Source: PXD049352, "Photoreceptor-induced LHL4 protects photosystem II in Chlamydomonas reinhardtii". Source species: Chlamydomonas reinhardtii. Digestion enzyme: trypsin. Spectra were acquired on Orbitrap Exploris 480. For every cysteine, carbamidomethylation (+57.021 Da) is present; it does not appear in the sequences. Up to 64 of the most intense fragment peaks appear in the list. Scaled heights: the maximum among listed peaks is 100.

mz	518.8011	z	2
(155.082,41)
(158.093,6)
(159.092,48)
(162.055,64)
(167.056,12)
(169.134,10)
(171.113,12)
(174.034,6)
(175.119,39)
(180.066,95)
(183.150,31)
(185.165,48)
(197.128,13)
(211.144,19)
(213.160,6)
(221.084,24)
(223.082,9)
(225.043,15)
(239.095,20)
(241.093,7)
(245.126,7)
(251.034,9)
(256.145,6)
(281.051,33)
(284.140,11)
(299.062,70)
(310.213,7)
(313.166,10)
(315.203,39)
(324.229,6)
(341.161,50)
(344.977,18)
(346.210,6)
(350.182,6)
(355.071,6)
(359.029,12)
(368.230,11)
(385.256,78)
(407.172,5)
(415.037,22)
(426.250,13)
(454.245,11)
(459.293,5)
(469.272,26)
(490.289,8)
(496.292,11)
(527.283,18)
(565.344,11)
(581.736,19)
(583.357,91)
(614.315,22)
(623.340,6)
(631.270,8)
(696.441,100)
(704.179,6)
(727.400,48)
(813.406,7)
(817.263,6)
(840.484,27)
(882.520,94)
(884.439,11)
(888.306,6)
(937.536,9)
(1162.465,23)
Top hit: VPILSPDPAK 0.85; else another sequence or form 0.15
Mods: none | Bond coverage: 6 of 9 | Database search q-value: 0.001 | Protein match: Cytochrome f (petA, P23577) | Location: 159-168 | Cleavage: one end was not made by the enzyme
Peak assignments: 315.203 = y3; 527.283 = y5; 614.315 = y6; 727.400 = y7; 840.484 = y8; 937.536 = y9; 469.272 = y9++; 197.128 = b2; 310.213 = b3; 169.134 = a2